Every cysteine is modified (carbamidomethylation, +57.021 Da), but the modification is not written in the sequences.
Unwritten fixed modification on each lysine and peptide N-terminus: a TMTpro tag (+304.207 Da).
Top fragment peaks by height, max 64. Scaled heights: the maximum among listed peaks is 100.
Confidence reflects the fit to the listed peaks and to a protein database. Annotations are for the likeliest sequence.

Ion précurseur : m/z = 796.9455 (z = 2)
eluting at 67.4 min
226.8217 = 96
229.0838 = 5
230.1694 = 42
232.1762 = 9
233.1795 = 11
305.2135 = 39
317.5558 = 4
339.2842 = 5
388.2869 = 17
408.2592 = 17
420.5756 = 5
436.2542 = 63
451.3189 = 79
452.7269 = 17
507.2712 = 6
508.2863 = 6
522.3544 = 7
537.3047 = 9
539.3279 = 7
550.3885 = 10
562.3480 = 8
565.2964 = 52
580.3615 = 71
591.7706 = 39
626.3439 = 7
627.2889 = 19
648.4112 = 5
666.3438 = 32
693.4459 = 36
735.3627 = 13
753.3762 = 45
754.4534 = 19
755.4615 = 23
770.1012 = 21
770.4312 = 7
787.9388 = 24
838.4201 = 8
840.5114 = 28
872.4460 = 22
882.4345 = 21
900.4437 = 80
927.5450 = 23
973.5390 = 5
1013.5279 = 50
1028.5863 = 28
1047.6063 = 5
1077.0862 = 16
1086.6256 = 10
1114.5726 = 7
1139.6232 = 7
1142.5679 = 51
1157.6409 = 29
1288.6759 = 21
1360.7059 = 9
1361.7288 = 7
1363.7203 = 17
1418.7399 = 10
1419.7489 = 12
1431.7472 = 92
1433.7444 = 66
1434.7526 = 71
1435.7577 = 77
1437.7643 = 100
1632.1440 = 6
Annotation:
cleaved tag	305.2135
a(1)	408.2592
b(1)	436.2542
y(1)	451.3189
a(2)	537.3047
y(2)-H2O	562.3480
b(2)	565.2964
y(2)	580.3615
b(3)	666.3438
y(3)	693.4459
b(4)-H2O	735.3627
b(4)	753.3762
precursor-H2O++	787.9388
y(4)	840.5114
a(5)	872.4460
b(5)-H2O	882.4345
b(5)	900.4437
y(5)	927.5450
b(6)	1013.5279
y(6)	1028.5863
a(7)	1114.5726
y(7)-H2O	1139.6232
b(7)	1142.5679
y(7)	1157.6409
ID: METSFIEK
Est. probability: 0.99
Could also be: none
Formula: C59[13C]14H119N11[15N]4O21S
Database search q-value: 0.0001
Source protein: DUF366 domain-containing protein (Bd2230, Q6MKZ6)
Position in protein: 3-10
Organism: Bdellovibrio bacteriovorus
Measured neutral mass: 1591.876 Da
Order not shown by the fragments: none

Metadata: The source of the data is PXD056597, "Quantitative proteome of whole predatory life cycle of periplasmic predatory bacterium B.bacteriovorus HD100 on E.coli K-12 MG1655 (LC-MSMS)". Source organism: Bdellovibrio bacteriovorus HD100. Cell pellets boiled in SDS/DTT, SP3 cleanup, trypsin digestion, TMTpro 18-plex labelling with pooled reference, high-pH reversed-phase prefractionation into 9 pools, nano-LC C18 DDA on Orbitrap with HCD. The protease used was trypsin. Acquired on Orbitrap Fusion Lumos.